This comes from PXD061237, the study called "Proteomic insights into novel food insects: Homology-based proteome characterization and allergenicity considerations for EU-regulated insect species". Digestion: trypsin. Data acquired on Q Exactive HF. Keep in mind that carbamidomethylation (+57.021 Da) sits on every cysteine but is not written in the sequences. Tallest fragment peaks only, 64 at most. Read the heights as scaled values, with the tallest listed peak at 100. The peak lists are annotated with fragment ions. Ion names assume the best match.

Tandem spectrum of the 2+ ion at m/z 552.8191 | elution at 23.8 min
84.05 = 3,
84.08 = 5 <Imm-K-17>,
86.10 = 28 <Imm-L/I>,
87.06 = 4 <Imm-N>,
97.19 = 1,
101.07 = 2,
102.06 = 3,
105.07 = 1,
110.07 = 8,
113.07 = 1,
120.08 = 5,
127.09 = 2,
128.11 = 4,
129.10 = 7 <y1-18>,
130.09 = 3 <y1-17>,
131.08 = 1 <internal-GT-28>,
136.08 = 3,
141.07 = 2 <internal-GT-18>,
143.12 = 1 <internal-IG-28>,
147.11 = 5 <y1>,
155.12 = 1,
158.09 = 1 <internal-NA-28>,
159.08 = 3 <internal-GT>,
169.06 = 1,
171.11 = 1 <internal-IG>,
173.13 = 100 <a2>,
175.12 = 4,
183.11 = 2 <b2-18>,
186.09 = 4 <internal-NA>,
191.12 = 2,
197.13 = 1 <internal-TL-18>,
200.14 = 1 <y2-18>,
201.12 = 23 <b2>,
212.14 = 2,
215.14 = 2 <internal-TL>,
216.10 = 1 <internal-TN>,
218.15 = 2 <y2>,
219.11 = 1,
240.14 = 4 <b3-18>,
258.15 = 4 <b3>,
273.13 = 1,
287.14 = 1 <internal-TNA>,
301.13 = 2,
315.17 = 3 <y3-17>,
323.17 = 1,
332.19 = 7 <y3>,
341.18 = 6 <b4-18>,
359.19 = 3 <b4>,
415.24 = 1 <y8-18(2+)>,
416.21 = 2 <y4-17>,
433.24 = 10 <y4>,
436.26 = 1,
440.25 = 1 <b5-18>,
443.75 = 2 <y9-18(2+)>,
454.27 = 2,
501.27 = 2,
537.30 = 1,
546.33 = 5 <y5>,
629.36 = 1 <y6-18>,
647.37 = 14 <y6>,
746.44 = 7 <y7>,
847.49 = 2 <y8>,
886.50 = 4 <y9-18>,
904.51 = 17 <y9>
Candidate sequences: {"SIGTVTLTNAK": "99%"}
Mods: none
Elemental formula: C47H85N13O17
Monoisotopic mass: 1103.6186 Da
Mass error: +4.5 ppm
Matched intensity: 84%
Cleavages seen: 9 of 10
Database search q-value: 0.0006
From protein: Vitellogenin A (VgA, A0A1L5LBJ0)
Protein positions: 773-783
Measured neutral mass: 1103.624 Da
Specificity: one end was not made by the enzyme
Order not fixed by the main ion series: S1-I2